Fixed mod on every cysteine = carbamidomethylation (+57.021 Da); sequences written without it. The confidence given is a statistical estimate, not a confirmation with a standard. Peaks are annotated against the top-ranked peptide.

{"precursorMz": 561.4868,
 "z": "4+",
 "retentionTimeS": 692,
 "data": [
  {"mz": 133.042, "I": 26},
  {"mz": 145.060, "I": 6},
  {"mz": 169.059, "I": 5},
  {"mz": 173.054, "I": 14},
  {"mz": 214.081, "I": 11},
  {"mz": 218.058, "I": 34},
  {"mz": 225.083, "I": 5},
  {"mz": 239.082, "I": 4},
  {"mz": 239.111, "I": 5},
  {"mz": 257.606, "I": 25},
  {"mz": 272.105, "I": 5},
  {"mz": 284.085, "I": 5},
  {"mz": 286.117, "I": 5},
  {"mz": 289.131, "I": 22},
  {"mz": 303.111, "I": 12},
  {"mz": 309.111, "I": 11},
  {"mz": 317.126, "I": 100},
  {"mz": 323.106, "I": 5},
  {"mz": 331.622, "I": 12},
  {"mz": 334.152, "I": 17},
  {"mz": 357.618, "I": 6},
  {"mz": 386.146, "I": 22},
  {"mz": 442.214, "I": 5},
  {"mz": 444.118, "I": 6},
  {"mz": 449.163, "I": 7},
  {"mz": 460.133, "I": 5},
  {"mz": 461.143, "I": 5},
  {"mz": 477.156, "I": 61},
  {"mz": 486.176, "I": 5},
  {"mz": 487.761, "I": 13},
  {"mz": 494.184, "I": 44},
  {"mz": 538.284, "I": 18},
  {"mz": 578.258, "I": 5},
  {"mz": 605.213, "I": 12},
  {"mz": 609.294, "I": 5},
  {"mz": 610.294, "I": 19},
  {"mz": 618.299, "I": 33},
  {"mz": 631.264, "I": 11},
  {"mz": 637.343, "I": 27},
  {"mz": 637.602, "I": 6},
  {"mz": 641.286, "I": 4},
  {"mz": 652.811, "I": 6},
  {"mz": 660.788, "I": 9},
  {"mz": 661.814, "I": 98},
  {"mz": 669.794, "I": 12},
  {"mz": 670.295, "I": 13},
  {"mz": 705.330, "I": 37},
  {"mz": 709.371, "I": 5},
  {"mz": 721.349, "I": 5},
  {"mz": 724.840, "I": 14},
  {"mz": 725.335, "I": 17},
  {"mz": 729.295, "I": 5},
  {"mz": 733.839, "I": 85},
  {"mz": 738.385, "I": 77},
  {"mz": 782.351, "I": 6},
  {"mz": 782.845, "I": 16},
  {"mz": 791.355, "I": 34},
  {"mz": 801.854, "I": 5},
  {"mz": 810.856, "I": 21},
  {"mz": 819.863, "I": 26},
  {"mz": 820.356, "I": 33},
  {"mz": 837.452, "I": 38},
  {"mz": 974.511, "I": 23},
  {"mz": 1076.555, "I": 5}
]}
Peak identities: 133.042 = a1 | 145.060 = internal GS | 173.054 = internal GD | 218.058 = b2 | 239.111 = internal TH | 289.131 = a3 | 317.126 = b3 | 449.163 = a4 | 461.143 = internal CQGD | 477.156 = b4 | 486.176 = internal SCTH | 487.761 = y8++ | 538.284 = y9++ | 605.213 = b5 | 609.294 = y10-H2O++ | 618.299 = y10++ | 637.343 = y5 | 652.811 = y11-H2O++ | 661.814 = y11++ | 705.330 = y12++ | 724.840 = y13-H2O++ | 725.335 = y13-H2O++ M+1 | 733.839 = y13++ | 738.385 = y6 | 782.351 = y14-H2O++ | 782.845 = y14-NH3++ | 791.355 = y14++ | 810.856 = y15-H2O++ | 819.863 = y15++ | 837.452 = y7 | 974.511 = y8
Assignment: CGVCQGDGSSCTHVTGNYRK
How sure: high
PTMs: only the fixed ones | Formula: C87H139N31O33S3 | Error: -5.9 ppm | Bonds covered: 14 of 19 | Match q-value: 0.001 | Organism: Mus musculus | Order not shown by the fragments: C1-G2, G16-K20

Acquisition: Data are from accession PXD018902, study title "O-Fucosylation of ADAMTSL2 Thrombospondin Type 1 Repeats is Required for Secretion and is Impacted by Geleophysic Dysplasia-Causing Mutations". Origin (species): Mus musculus. Sample conditions: strain: HEK293T (expression host); material: purified recombinant ADAMTSL2-Myc-6xHis protein. Digestion of the proteins employed trypsin. The instrument in this experiment was Q Exactive; ions were fragmented by HCD.